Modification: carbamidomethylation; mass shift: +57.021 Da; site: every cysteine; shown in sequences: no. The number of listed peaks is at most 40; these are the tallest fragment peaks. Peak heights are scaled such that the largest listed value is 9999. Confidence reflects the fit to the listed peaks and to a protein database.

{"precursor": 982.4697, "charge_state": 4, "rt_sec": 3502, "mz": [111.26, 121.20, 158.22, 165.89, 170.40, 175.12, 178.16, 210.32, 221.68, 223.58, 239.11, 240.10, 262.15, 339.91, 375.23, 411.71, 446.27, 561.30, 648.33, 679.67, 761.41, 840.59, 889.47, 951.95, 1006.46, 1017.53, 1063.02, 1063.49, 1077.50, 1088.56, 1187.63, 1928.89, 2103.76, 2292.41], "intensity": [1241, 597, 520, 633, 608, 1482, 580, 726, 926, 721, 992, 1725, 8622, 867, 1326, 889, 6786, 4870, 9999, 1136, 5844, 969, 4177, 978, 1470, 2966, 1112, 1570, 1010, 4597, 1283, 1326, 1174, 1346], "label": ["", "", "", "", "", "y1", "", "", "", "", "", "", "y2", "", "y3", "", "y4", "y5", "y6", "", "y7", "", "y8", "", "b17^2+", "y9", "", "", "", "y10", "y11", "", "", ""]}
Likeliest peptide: KAYQDMDIDKVDELMTDITEQQEVAQQISDAISR, fairly confident
Error: -1.6 ppm
Explained intensity: 71%
Taxon: Homo sapiens

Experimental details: Sample: Homo sapiens. Proteins were cut into peptides with trypsin. The fragments were produced by HCD.